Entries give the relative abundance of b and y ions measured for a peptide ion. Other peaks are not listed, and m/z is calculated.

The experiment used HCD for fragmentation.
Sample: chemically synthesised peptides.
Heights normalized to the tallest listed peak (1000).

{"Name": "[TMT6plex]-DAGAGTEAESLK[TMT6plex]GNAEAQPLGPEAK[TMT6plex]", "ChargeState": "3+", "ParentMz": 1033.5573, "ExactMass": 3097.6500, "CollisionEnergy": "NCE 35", "peak_list": [[940.567, 1000, "y7+"], [730.430, 690, "y5+"], [1080.053, 410, "b18++"], [673.408, 390, "y4+"], [980.505, 380, "b16++"], [447.313, 330, "y2+"], [345.197, 300, "b1+"], [376.276, 280, "y1+"], [880.465, 250, "b14++"], [1016.023, 220, "b17++"], [794.933, 200, "b12++"], [831.405, 180, "b7+"], [915.984, 170, "b15++"], [1031.484, 170, "b9+"], [544.293, 160, "b4+"], [843.514, 140, "y6+"], [902.442, 140, "b8+"], [473.256, 120, "b3+"], [416.234, 100, "b2+"], [1118.516, 100, "b10+"], [1139.662, 100, "y9+"], [601.314, 80, "b5+"], [1231.600, 80, "b11+"], [702.362, 70, "b6+"], [1510.806, 70, "y13+"], [823.443, 60, "b13++"], [1185.121, 60, "b20++"], [1213.632, 60, "b21++"], [934.536, 50, "y14++"], [1034.594, 50, "y16++"], [1068.625, 50, "y8+"], [576.355, 40, "y3+"], [1268.705, 40, "y10+"], [1377.737, 40, "y24++"], [1453.785, 40, "y12+"], [337.208, 30, "y4++"], [470.787, 30, "y7++"], [1339.742, 30, "y11+"], [1588.858, 30, "b12+"], [1960.002, 30, "b16+"], [1134.634, 20, "y18++"], [1278.189, 20, "y21++"], [365.718, 10, "y5++"]]}

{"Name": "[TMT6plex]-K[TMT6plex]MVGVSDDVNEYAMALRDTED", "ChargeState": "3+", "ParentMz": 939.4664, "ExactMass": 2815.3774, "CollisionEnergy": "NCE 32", "peak_list": [[645.860, 1000, "b8++"], [816.937, 382, "b11++"], [588.347, 323, "b7++"], [752.416, 323, "b10++"], [695.394, 265, "b9++"], [1021.462, 206, "y9+"], [437.783, 191, "b4++"], [1184.525, 162, "y10+"], [950.425, 147, "y8+"], [487.317, 132, "b5++"], [898.469, 132, "b12++"], [409.272, 118, "b3++"], [819.384, 103, "y7+"], [359.738, 88, "b2++"], [748.347, 88, "y6+"], [1427.611, 88, "y12+"], [530.833, 74, "b6++"], [1313.568, 74, "y11+"], [1290.713, 59, "b8+"], [587.428, 44, "b1+"], [635.263, 44, "y5+"], [933.987, 44, "b13++"], [294.218, 29, "b1++"], [718.469, 29, "b2+"], [874.558, 29, "b4+"], [973.627, 29, "b5+"], [1035.026, 29, "b15++"], [1526.679, 29, "y13+"], [999.507, 15, "b14++"], [1389.781, 15, "b9+"]]}

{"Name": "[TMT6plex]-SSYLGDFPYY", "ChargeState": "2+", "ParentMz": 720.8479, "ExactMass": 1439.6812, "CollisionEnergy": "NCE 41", "peak_list": [[852.430, 1000, "b6+"], [567.298, 270, "b3+"], [680.382, 120, "b4+"], [404.234, 100, "b2+"], [999.498, 100, "b7+"], [345.145, 80, "y2+"], [737.403, 80, "b5+"], [317.202, 50, "b1+"], [442.197, 30, "y3+"], [182.081, 20, "y1+"]]}

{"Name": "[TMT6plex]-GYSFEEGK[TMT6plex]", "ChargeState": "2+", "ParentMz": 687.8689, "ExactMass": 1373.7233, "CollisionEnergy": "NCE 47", "peak_list": [[287.192, 1000, "b1+"], [450.255, 450, "b2+"], [537.287, 450, "b3+"], [433.297, 440, "y2+"], [376.276, 220, "y1+"], [562.340, 160, "y3+"], [684.355, 140, "b4+"], [813.398, 140, "b5+"], [691.382, 60, "y4+"], [942.441, 50, "b6+"], [925.483, 40, "y6+"], [838.451, 30, "y5+"], [999.462, 20, "b7+"]]}

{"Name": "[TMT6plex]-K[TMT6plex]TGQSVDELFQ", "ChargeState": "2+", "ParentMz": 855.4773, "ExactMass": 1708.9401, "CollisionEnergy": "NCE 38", "peak_list": [[587.845, 1000, "b7++"], [652.367, 970, "b8++"], [147.076, 210, "y1+"], [708.909, 200, "b9++"], [294.145, 170, "y2+"], [480.798, 150, "b5++"], [530.332, 90, "b6++"], [1174.683, 80, "b7+"], [587.428, 60, "b1+"], [1303.726, 50, "b8+"], [688.476, 30, "b2+"], [873.556, 30, "b4+"], [960.588, 30, "b5+"], [745.497, 20, "b3+"], [782.443, 20, "b10++"], [1059.656, 20, "b6+"]]}

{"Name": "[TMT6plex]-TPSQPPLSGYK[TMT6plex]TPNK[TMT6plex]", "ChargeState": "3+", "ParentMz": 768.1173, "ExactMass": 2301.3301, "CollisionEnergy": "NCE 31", "peak_list": [[830.495, 1000, "y11++"], [986.567, 930, "y14++"], [331.218, 790, "b1+"], [643.361, 470, "b4+"], [587.371, 380, "y3+"], [858.490, 220, "b12++"], [807.966, 200, "b11++"], [1037.583, 190, "b8+"], [688.419, 170, "y4+"], [676.901, 110, "y8++"], [781.969, 110, "y10++"], [633.385, 90, "y7++"], [376.276, 70, "y1+"], [515.303, 60, "b3+"], [523.342, 60, "y5++"], [938.041, 50, "y13++"], [1045.677, 50, "y5+"], [1265.762, 50, "y7+"], [1352.794, 50, "y8+"], [1562.931, 50, "y10+"], [604.874, 40, "y6++"], [950.551, 40, "b7+"], [964.038, 40, "b14++"], [1659.983, 40, "y11+"], [894.525, 30, "y12++"], [490.319, 20, "y2+"], [837.467, 20, "b6+"], [1094.604, 20, "b9+"], [1257.668, 20, "b10+"], [740.414, 10, "b5+"]]}

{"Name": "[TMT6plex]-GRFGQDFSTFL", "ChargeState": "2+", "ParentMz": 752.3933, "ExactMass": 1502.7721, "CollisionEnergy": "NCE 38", "peak_list": [[445.738, 1000, "b6++"], [562.788, 220, "b8++"], [613.312, 200, "b9++"], [279.170, 180, "y2+"], [890.468, 150, "b6+"], [519.272, 90, "b7++"], [686.846, 70, "b10++"], [614.318, 50, "y5+"], [388.224, 40, "b5++"], [443.293, 40, "b2+"], [132.102, 30, "y1+"], [1124.569, 30, "b8+"], [1225.616, 30, "b9+"], [380.218, 20, "y3+"], [647.383, 20, "b4+"], [775.441, 20, "b5+"], [1037.537, 20, "b7+"]]}

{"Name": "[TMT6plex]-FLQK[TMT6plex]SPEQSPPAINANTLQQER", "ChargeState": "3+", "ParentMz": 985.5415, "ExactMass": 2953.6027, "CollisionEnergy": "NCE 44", "peak_list": [[377.239, 1000, "b1+"], [490.323, 570, "b2+"], [175.119, 530, "y1+"], [618.381, 530, "b3+"], [531.839, 290, "b5++"], [644.887, 290, "b7++"], [1073.533, 230, "y9+"], [1354.707, 230, "y12+"], [488.323, 220, "b4++"], [708.916, 180, "b8++"], [1451.760, 170, "y13+"], [959.490, 160, "y8+"], [975.639, 160, "b4+"], [673.363, 150, "y5+"], [560.279, 130, "y4+"], [888.453, 130, "y7+"], [432.220, 120, "y3+"], [752.432, 120, "b9++"], [774.410, 110, "y6+"], [1186.617, 110, "y10+"], [1257.655, 110, "y11+"], [1062.671, 100, "b5+"], [304.162, 90, "y2+"], [1288.767, 50, "b7+"], [885.004, 40, "b12++"], [1416.825, 40, "b8+"], [1538.792, 40, "y14+"], [726.384, 20, "y13++"], [800.959, 20, "b10++"], [1503.857, 20, "b9+"], [1892.946, 20, "y17+"], [337.185, 10, "y5++"], [898.450, 10, "y16++"]]}

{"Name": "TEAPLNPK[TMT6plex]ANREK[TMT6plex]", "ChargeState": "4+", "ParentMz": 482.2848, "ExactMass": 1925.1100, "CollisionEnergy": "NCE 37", "peak_list": [[542.335, 1000, "y10+++"], [566.014, 900, "y11+++"], [231.098, 290, "b2+"], [509.984, 190, "y9+++"], [472.289, 170, "y8+++"], [434.275, 150, "y7+++"], [609.028, 130, "y12+++"], [376.276, 100, "y1+"], [650.909, 60, "y7++"], [302.135, 50, "b3+"], [707.930, 40, "y8++"], [764.472, 40, "y9++"], [505.318, 30, "y2+"]]}

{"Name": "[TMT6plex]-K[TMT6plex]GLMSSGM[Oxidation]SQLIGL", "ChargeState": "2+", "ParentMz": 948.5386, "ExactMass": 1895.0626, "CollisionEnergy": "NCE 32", "peak_list": [[741.396, 1000, "b10++"], [797.938, 650, "b11++"], [677.367, 180, "b9++"], [854.481, 140, "b12++"], [633.851, 130, "b8++"], [560.333, 70, "b7++"], [888.574, 70, "b4+"], [587.428, 60, "b1+"], [757.534, 40, "b3+"], [882.991, 40, "b13++"], [975.606, 40, "b5+"], [189.123, 30, "y2+"], [302.207, 30, "y3+"], [1062.638, 30, "b6+"], [1119.660, 30, "b7+"], [415.292, 20, "y4+"], [644.450, 20, "b2+"], [1266.695, 20, "b8+"], [1353.727, 20, "b9+"], [1481.786, 10, "b10+"]]}